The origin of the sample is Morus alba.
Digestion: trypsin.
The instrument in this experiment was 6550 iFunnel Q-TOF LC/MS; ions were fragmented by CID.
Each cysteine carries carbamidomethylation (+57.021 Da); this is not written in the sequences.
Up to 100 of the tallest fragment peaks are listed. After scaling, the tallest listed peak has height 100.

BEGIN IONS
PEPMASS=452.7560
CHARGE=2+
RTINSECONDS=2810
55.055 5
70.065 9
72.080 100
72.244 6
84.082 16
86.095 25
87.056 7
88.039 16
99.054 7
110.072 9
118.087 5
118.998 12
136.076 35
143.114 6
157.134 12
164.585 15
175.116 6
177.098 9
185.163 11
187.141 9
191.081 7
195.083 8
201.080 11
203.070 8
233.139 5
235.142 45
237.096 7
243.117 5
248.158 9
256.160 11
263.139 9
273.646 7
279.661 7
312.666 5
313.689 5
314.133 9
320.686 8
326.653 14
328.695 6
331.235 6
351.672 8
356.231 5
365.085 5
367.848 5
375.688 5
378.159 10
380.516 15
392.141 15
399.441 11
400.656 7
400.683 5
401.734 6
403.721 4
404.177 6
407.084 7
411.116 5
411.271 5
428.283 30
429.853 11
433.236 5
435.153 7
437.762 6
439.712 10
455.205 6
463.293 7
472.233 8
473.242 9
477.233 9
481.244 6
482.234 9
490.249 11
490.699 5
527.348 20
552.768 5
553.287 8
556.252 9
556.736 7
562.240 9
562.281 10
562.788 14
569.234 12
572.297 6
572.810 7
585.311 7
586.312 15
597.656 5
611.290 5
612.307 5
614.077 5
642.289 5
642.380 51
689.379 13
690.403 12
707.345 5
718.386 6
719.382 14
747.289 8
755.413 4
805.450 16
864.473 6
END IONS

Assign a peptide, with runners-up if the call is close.
VYDVPALK, 90%

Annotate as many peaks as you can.
- 331.235: y3
- 428.283: y4
- 527.348: y5
- 642.380: y6
- 805.450: y7
- 263.139: b2
- 378.159: b3
- 477.233: b4
- 235.142: a2
- 70.065: imm(P)
- 72.080: imm(V)
- 86.095: imm(L/I)
- 88.039: imm(D)
- 136.076: imm(Y)

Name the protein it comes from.
60S ribosomal protein L18-2 (L484_001132, W9RVZ7, Morus notabilis), residues 113 to 120; it is shared, with other genes numbering 1.

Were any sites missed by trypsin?
It has none.

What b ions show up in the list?
b2, b3 and b4.